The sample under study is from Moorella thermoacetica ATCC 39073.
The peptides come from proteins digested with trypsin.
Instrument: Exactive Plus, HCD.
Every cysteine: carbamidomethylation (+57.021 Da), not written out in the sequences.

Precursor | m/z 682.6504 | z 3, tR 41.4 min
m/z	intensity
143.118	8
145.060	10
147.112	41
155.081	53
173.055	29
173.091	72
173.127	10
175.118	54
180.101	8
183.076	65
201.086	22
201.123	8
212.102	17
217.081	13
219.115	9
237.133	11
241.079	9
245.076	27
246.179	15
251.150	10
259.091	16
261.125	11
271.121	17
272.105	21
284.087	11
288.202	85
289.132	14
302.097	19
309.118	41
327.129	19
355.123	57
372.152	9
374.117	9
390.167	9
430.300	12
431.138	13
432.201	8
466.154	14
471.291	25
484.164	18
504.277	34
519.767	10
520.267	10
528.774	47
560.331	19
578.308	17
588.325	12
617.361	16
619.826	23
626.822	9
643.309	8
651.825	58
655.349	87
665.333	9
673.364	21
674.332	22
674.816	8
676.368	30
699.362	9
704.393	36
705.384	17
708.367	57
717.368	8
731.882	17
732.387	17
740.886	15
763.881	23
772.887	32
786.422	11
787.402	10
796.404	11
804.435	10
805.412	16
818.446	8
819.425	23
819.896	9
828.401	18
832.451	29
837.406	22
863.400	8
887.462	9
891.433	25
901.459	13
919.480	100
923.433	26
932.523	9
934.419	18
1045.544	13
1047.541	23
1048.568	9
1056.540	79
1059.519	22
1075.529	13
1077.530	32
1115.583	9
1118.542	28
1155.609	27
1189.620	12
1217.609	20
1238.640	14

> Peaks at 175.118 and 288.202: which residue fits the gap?
It works out to 113.084, which fits leucine or isoleucine (L/I) (residue mass 113.084).

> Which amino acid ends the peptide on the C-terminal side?
Arginine (R)

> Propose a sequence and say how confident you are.
EAGDEEIM[+15.9949]VHSQSISELR (prob. 99%)

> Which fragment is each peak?
int. GD-CO = 145.060 | int. GD = 173.055 | a2 = 173.091 | int. SI-CO = 173.127 | y1 = 175.118 | b2-H2O = 183.076 | b2 = 201.086 | int. SI = 201.123 | int. SE = 217.081 | int. VH = 237.133 | int. EE-H2O = 241.079 | int. DE = 245.076 | int. EE = 259.091 | int. IM[+15.9949] = 261.125 | int. GDE-H2O = 284.087 | y2 = 288.202 | int. GDE = 302.097 | b4-H2O = 355.123 | int. DEE = 374.117 | int. EIM[+15.9949] = 390.167 | int. GDEE = 431.138 | b5-H2O = 484.164 | y4 = 504.277 | y9-H2O^2 = 519.767 | y9-H2O^2 isotope = 520.267 | y9^2 = 528.774 | y10^2 = 578.308 | y5 = 617.361 | y11-CH4SO^2 = 619.826 | y11-NH3^2 = 643.309 | y11^2 = 651.825 | y12-CH4SO^2 = 676.368 | y12-H2O^2 = 699.362 | y6 = 704.393 | y12^2 = 708.367 | y13-CH4SO^2 = 740.886 | y13-H2O^2 = 763.881 | y13^2 = 772.887 | y14-CH4SO^2 = 805.412 | y14-H2O^2 = 828.401 | y7 = 832.451 | y14^2 = 837.406 | y16-CH4SO^2 = 891.433 | y8 = 919.480 | y16^2 = 923.433 | y9 = 1056.540 | y10 = 1155.609 | y11-CH4SO = 1238.640

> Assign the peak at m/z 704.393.
What appears at m/z 704.393 is y6, namely the last 6 residues (SISELR), charge 1+.

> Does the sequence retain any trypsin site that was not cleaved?
No missed cleavages.